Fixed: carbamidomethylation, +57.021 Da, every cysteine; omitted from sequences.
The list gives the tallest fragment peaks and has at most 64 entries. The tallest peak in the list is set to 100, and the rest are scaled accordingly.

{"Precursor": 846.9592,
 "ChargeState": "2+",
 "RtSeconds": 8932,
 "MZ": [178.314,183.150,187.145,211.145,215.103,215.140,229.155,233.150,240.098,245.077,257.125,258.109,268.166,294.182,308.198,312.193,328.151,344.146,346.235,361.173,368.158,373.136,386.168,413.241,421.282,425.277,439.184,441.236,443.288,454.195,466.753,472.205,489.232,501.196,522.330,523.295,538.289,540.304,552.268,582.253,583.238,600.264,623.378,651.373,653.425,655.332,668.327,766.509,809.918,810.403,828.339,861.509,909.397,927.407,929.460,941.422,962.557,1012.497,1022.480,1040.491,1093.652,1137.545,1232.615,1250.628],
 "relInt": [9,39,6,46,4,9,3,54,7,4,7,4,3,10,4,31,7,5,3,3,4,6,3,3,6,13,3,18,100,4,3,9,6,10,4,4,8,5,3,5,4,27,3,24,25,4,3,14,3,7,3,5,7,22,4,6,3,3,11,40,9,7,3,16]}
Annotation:
y2: 233.15
y3: 346.24
y4: 443.29
y6: 653.43
y7: 766.51
y10: 1093.65
b2: 215.10
b3: 344.15
b4: 472.21
b5: 600.26
b8: 927.41
b9: 1040.49
b10: 1137.55
b11: 1250.63
y2-H2O: 215.14
y4-H2O: 425.28
b4-H2O: 454.20
b5-H2O: 582.25
b5-NH3: 583.24
b8-H2O: 909.40
b9-H2O: 1022.48
b11-H2O: 1232.62
a9: 1012.50
IP-CO internal: 183.15
IP internal: 211.15
EQ-H2O internal: 240.10
DE internal: 245.08
QQ internal: 257.13
EQ internal: 258.11
PIT-H2O internal: 294.18
PIP internal: 308.20
PIT internal: 312.19
PTE internal: 328.15
EQQ-H2O internal: 368.16
DEQ internal: 373.14
EQQ internal: 386.17
IPIP internal: 421.28
PTEI internal: 441.24
DEQQ internal: 501.20
PIPIT internal: 522.33
PTEIP internal: 538.29
PTEIPI internal: 651.37
Peptide: VDEQQPTEIPIPITL
Match confidence: confident
Mods: none | Molecular formula: C76H125N17O26 | Calculated mass: 1691.8982 Da | Share of listed intensity explained: 87% | Backbone bonds with an ion: 10 of 14 | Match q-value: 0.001 | Protein's organism: Homo sapiens

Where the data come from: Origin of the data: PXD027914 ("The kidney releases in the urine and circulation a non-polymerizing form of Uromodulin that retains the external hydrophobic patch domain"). The biological source of the sample is Homo sapiens. The sample: method: Orbitrap Fusion Lumos, chymotrypsin digest, EThcD. Cleaved with chymotrypsin. Precursors were fragmented using HCD.